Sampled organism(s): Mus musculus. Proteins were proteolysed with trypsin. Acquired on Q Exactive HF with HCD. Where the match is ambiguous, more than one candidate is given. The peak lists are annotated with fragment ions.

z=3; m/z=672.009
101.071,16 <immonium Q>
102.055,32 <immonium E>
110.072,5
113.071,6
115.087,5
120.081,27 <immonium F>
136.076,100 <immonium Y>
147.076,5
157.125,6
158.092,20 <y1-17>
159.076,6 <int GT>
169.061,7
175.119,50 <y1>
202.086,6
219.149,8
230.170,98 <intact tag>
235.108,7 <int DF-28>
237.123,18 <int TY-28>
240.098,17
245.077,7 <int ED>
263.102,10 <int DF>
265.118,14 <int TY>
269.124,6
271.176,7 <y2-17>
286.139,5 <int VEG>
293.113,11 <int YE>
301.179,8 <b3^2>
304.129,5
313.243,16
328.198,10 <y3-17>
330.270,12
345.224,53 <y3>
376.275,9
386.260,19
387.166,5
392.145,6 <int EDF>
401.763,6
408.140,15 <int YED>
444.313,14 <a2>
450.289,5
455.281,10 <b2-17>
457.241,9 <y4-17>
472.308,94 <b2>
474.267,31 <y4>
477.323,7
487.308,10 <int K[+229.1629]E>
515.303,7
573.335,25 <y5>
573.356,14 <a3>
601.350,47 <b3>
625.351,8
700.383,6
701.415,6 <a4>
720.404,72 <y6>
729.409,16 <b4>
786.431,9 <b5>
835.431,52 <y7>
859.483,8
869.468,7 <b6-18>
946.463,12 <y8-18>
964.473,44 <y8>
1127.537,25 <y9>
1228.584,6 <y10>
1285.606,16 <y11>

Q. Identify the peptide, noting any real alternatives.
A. NK[+229.1629]EQGTYEDFVEGLR (99%)

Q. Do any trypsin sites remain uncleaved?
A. Uncut after K2; total 1.